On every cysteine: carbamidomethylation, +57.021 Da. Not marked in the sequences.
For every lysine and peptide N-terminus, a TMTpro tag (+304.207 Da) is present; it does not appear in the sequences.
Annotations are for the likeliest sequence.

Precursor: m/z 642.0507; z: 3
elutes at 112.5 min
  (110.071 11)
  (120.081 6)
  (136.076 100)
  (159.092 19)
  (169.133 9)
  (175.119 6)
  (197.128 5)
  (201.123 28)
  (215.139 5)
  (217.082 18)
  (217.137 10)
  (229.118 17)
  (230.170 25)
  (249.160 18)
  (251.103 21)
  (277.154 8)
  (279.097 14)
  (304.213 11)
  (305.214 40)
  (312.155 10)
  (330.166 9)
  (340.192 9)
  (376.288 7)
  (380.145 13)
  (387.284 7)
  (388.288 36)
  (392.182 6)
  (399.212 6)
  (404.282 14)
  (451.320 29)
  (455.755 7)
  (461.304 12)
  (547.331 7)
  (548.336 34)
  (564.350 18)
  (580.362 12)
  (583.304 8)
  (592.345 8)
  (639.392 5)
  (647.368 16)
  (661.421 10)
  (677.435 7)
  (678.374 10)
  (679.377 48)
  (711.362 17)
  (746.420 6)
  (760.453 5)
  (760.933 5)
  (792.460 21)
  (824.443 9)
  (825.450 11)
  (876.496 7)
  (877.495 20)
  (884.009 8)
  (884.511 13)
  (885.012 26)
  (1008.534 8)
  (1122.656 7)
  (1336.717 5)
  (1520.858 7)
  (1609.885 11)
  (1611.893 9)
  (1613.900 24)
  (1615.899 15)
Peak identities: y2 2+ 304.213, intact tag 305.214, a1 376.288, b1 404.282, y1 451.320, y8 2+ 639.392, b4 647.368, b5 760.453, y11 2+ 760.933, y11 1520.858
Call: VAGDIESLLDRK (prob. 90%)
PTMs: only the fixed ones | Formula: C72[13C]14H148N18[15N]4O26 | Monoisotopic mass: 1923.1286 Da | Explained intensity: 14% | Backbone bonds with an ion: 5 of 11 | Taxon: Homo sapiens | Precursor neutral mass: 1923.130 Da

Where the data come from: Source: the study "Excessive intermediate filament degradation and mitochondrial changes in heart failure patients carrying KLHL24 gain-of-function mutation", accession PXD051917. The sample was taken from Homo sapiens. Protease for the digest: trypsin. Fragment spectra were generated by HCD and measured on Orbitrap Exploris 480.